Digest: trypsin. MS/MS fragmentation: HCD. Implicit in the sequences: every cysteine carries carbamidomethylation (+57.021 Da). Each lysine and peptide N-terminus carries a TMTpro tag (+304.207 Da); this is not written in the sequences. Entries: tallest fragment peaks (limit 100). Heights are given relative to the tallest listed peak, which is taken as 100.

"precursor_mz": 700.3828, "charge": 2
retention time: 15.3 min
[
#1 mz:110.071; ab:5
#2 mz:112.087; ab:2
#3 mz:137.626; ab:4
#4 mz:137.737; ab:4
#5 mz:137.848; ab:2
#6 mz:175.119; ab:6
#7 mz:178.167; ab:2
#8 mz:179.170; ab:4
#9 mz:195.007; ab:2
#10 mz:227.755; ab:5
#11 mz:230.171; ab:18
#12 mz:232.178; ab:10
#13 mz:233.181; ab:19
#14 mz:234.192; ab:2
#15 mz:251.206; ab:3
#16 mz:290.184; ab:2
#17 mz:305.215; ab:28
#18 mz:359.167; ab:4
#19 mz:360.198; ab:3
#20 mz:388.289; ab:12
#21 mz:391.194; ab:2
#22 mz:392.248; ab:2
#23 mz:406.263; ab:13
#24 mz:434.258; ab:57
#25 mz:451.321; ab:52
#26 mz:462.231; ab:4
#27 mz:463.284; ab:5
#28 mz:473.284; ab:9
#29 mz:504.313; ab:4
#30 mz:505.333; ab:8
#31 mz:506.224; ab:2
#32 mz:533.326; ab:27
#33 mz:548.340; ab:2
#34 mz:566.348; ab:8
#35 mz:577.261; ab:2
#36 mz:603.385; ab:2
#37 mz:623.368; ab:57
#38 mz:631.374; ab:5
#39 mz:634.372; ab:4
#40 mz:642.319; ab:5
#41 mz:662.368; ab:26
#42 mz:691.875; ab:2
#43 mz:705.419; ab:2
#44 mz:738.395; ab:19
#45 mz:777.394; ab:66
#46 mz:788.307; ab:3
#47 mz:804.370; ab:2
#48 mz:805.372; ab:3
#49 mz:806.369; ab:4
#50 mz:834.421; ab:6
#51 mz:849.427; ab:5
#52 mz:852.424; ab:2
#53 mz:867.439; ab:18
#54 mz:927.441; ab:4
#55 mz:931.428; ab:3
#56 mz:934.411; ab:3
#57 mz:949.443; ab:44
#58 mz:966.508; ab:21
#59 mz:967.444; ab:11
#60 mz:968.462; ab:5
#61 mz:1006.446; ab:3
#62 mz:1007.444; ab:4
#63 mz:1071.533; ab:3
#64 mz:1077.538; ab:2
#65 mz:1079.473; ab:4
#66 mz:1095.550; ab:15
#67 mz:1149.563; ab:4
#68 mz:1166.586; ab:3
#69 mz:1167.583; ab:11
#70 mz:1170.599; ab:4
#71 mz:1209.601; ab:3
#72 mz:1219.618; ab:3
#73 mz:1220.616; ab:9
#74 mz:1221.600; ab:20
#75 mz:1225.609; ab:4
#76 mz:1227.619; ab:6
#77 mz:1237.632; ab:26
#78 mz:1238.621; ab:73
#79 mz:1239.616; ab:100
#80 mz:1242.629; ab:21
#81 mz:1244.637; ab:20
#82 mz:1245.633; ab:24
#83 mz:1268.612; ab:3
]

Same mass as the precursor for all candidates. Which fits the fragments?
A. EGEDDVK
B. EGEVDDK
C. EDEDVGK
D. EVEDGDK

Option: D; peptide: EVEDGDK. Matched ions (b and y): 4 for A, 6 for B, 4 for C and 12 for D.

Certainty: 99%
Interpreted peaks:
305.215: tag ion
406.263: a1
434.258: b1
451.321: y1
505.333: a2
533.326: b2
548.340: y2-H2O
566.348: y2
623.368: y3
634.372: a3
662.368: b3
691.875: precursor-NH3²⁺
738.395: y4
777.394: b4
834.421: b5
849.427: y5-H2O
867.439: y5
931.428: b6-H2O
949.443: b6
966.508: y6